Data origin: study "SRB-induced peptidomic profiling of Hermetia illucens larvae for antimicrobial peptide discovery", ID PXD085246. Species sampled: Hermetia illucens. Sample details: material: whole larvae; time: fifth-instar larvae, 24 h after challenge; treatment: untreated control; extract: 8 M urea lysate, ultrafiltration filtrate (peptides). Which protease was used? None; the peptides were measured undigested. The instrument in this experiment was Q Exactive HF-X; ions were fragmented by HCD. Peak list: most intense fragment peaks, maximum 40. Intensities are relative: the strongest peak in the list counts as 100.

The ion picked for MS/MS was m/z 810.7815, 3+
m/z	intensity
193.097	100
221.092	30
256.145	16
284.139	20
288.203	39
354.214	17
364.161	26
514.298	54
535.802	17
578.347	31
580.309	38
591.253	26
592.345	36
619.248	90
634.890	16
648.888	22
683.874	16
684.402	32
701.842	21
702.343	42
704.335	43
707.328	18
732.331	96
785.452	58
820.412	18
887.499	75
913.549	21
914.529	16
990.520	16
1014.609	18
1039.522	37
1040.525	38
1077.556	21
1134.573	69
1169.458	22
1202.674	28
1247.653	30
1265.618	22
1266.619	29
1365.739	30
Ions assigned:
* 221.09 = y2 +AM
* 707.33 = y6
* 820.41 = y7 +I
* 990.52 = y9 +GL
* 1077.56 = y10 +S
* 1134.57 = y11 +G
* 1247.65 = y12 +I
* 887.50 = y17++
* 535.80 = b10++
* 592.35 = b11++ +I
* 648.89 = b12++ +I
Match: [Acetyl]-ASKARTEKVGIIGSGLIGRSWAM (0.90)
Modifications: acetylation on the N-terminus | Chemical formula: C106H180N32O31S | Theoretical neutral mass: 2429.3213 Da | Error: +0.6 ppm | Matched intensity: 25% | Backbone bonds with an ion: 9 of 22 | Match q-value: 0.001 | From protein: Lambda-crystallin (HERILL_LOCUS1102, A0A7R8YPV7) | Position in protein: 2-24 | Organism: Hermetia illucens | Measured neutral mass: 2429.323 Da | Stretches of unproven order: A1-T6, E7-G10, G15-L16, G18-W21, A22-M23